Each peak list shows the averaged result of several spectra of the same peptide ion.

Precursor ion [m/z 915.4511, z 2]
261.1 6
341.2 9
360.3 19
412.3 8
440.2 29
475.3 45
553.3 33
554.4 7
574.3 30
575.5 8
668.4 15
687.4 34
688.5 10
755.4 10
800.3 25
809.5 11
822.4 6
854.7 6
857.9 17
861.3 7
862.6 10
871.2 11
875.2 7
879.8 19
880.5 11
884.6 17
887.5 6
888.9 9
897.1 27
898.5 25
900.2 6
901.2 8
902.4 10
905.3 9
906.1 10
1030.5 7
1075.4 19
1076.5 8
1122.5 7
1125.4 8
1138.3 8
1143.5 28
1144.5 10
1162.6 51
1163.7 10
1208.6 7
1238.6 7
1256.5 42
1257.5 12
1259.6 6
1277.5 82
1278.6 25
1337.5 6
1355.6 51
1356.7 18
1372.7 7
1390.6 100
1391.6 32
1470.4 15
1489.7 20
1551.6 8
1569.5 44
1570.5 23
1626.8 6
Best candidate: DPQVLDSC[Carbamidomethyl]DIIVDVGGK
Confidence: firm, 99%
Modified residues: carbamidomethylation on C8
Share of listed intensity explained: 83%
Residues the ladder does not order: C8-D9, G16-K17
Fragment ions: 261.1 y3, 341.2 b3, 360.3 y4, 412.3 a4, 440.2 b4, 475.3 y5, 553.3 b5, 554.4 b5 isotope, 574.3 y6, 668.4 b6, 687.4 y7, 688.5 y7 isotope, 755.4 b7, 800.3 y8, 809.5 y15(2+), 857.9 y16(2+), 887.5 a8, 898.5 y9-17 or b8-17, 1030.5 b9, 1075.4 y10, 1076.5 y10 isotope, 1125.4 b10-18, 1143.5 b10, 1144.5 b10 isotope, 1162.6 y11, 1163.7 y11 isotope, 1238.6 b11-18, 1256.5 b11, 1257.5 b11 isotope, 1259.6 y12-18, 1277.5 y12, 1278.6 y12 isotope, 1337.5 b12-18, 1355.6 b12, 1356.7 b12 isotope, 1372.7 y13-18, 1390.6 y13, 1391.6 y13 isotope, 1470.4 b13, 1489.7 y14, 1551.6 b14-18, 1569.5 b14, 1570.5 b14 isotope, 1626.8 b15

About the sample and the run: Sampled organism(s): Schizosaccharomyces pombe. Dissociation method: CID. The fragment scans are low resolution (about ±0.5 m/z).